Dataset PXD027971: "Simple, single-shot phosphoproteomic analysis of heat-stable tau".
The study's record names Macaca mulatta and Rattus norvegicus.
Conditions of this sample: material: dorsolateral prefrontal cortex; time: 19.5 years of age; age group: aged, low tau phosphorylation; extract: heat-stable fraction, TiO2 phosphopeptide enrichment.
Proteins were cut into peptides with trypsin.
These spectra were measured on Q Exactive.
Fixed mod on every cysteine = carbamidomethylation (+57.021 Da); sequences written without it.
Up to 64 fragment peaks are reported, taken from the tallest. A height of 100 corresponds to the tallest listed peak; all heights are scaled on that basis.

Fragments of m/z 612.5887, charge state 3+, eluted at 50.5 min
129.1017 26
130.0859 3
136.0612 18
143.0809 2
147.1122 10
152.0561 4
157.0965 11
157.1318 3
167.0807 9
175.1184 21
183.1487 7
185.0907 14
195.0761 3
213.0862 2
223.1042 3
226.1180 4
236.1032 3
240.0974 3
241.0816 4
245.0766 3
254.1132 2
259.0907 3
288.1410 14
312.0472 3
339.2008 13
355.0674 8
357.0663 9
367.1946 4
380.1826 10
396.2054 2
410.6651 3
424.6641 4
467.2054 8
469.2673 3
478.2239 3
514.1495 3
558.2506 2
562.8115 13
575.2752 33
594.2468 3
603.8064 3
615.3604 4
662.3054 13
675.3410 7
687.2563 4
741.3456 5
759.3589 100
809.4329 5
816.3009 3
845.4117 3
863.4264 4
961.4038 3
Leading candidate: TSSKES(+79.97)S(+79.97)PIPSPTSDR (prob. 0.30); or TS(+79.97)SKESS(+79.97)PIPSPTSDR (prob. 0.20); or TSS(+79.97)KESS(+79.97)PIPSPTSDR (prob. 0.15); or T(+79.97)SSKESS(+79.97)PIPSPTSDR (prob. 0.10)
Peaks accounted for under the best match:
- y1, 175.1184
- y4, 478.2239
- y5, 575.2752
- y5(2+), 288.1410
- y6, 662.3054
- y7, 759.3589
- y7(2+), 380.1826
- y5-NH3, 558.2506
- y7-H2O, 741.3456
- internal-PS-CO, 157.0965
- internal-PS-H2O, 167.0807
- internal-PS, 185.0907